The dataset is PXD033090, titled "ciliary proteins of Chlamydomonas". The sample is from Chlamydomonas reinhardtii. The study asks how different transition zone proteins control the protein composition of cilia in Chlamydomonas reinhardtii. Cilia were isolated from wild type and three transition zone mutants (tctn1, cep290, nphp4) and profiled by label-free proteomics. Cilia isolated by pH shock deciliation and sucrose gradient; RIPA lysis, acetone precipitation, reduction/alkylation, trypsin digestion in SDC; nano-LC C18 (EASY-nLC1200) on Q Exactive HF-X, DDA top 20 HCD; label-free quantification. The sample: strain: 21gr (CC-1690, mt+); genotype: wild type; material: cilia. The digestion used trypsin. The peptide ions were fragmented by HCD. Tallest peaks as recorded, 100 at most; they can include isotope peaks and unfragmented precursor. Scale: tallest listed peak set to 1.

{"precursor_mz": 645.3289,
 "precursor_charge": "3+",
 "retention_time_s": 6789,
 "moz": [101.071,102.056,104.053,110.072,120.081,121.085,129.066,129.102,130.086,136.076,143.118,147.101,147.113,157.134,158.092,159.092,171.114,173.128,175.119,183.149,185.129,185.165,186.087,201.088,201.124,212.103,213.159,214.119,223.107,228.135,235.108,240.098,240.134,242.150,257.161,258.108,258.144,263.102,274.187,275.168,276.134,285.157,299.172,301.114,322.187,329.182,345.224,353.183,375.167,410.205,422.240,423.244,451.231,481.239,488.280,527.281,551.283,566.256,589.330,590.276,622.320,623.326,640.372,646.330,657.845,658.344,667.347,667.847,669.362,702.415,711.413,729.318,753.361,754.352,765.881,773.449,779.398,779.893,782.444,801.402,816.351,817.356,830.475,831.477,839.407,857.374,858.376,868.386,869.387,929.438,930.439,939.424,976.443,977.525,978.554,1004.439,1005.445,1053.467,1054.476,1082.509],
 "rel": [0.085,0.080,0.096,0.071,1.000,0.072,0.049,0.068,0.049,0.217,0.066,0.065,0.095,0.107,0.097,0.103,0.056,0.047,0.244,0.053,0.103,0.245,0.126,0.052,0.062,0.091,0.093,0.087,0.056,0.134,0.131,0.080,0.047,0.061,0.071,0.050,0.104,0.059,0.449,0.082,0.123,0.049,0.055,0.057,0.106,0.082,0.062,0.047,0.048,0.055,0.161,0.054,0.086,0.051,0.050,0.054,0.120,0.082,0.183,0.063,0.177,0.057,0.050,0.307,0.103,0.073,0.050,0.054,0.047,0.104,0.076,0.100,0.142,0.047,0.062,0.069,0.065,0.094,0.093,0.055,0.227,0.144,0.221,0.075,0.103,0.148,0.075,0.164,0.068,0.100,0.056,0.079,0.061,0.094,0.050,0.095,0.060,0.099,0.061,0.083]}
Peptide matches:
1) LVEQGLAAVNADMAEFQK: 99%
Chemical formula: C84H136N22O28S
Calculated mass: 1932.9615 Da
Precursor mass error: +1.7 ppm
Share of listed intensity explained: 36%
Bonds covered: 13 of 17
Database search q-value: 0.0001
Observed mass: 1932.965 Da
Peak labels: immonium F 120.081, a2 185.165, y5 622.320, y7 868.386, y3 422.240, y6 753.361, y4 551.283, y2-NH3 258.144, y9 1053.467, immonium M 104.053, y1 147.113, b2 213.159, b8 782.444, immonium Q 101.071, y2 275.168, immonium E 102.056, y8 939.424, immonium F iso1 121.085, y2-H2O 257.161, y1-H2O 129.102, y7 iso1 869.387, int(GLA) 242.150, y9 iso1 1054.476, y5 iso1 623.326, int(NAD) 301.114, int(QGL) 299.172, y3 iso1 423.244, b5 527.281, b6 640.372, int(AVN) 285.157, y1-NH3 130.086